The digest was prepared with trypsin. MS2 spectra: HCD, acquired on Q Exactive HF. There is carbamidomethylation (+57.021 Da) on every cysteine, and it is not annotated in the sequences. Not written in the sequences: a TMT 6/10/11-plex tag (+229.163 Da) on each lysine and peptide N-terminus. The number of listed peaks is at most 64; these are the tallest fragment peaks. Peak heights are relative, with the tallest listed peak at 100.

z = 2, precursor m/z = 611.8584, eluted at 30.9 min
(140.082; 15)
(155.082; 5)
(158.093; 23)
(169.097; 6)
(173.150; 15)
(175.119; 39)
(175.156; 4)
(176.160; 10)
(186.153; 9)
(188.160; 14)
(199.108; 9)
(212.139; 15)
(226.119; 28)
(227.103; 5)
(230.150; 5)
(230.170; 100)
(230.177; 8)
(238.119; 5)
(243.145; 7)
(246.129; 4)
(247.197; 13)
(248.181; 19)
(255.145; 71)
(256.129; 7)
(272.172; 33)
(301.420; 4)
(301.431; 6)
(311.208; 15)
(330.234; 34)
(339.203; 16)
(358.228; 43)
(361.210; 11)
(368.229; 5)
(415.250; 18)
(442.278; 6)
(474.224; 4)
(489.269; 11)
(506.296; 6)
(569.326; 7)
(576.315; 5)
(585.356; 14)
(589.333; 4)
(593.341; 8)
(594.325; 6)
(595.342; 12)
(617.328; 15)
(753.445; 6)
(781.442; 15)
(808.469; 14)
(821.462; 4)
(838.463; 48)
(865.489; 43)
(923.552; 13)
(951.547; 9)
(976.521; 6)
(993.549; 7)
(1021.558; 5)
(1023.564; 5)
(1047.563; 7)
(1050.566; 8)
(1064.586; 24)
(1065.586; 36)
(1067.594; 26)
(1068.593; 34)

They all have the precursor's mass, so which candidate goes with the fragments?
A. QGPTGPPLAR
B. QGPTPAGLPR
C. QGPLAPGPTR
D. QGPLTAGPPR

Candidate B. Matches (b and y ions) = 5 for A, 10 for B, 5 for C and 7 for D.

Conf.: 99%
Peaks accounted for:
m/z 155.082: internal GP
m/z 158.093: y1-NH3
m/z 169.097: internal PA
m/z 175.119: y1
m/z 199.108: internal PT
m/z 226.119: internal PAG
m/z 230.170: intact tag
m/z 238.119: internal GPT-H2O
m/z 255.145: y2-NH3
m/z 256.129: internal GPT
m/z 272.172: y2
m/z 330.234: a1
m/z 339.203: internal PAGL
m/z 358.228: b1
m/z 368.229: y3-NH3
m/z 415.250: b2
m/z 442.278: y4
m/z 593.341: y6-NH3
m/z 595.342: b4-H2O
m/z 753.445: a6
m/z 781.442: b6
m/z 808.469: y8
m/z 838.463: b7
m/z 865.489: y9
m/z 923.552: a8
m/z 951.547: b8